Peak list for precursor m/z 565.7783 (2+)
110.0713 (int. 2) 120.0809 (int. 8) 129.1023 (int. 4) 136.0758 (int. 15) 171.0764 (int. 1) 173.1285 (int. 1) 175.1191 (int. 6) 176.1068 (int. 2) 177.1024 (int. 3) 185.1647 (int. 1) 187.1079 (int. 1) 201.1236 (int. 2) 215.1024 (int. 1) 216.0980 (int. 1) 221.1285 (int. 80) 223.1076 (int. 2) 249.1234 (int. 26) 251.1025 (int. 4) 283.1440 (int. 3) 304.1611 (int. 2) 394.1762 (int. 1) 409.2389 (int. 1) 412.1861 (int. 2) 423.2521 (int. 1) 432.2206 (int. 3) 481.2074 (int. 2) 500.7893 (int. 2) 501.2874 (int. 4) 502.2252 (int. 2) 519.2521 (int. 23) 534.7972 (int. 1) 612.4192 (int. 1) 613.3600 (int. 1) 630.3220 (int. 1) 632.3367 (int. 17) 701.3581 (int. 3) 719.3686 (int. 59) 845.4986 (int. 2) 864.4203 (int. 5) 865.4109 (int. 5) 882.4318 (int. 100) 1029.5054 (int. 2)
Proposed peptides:
  TFYSISQER (99%)
Mods: none
Explained intensity: 92%
From protein: Cytochrome c oxidase assembly factor 3 homolog, mitochondrial (COA3, Q9Y2R0)
Protein positions: 75-83
Residues the ladder does not order: none
Peak labels:
175.1191 → y1
304.1611 → y2
432.2206 → y3
519.2521 → y4
632.3367 → y5
719.3686 → y6
882.4318 → y7
1029.5054 → y8
249.1234 → b2
412.1861 → b3
502.2252 → y4-NH3
701.3581 → y6-H2O
864.4203 → y7-H2O
865.4109 → y7-NH3
394.1762 → b3-H2O
481.2074 → b4-H2O
221.1285 → a2
173.1285 → internal SI-CO
201.1236 → internal SI
216.0980 → internal SQ
223.1076 → internal YS-CO
251.1025 → internal YS
120.0809 → Imm-F
136.0758 → Imm-Y

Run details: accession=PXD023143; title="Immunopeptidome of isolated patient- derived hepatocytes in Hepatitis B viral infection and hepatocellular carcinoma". Sample origin: Homo sapiens. Experimental condition: extract: HLA-I bound peptides (immunoprecipitation). A protease was not used on the sample before the peptides were measured. MS instrument: Orbitrap Fusion Lumos | fragmentation: HCD.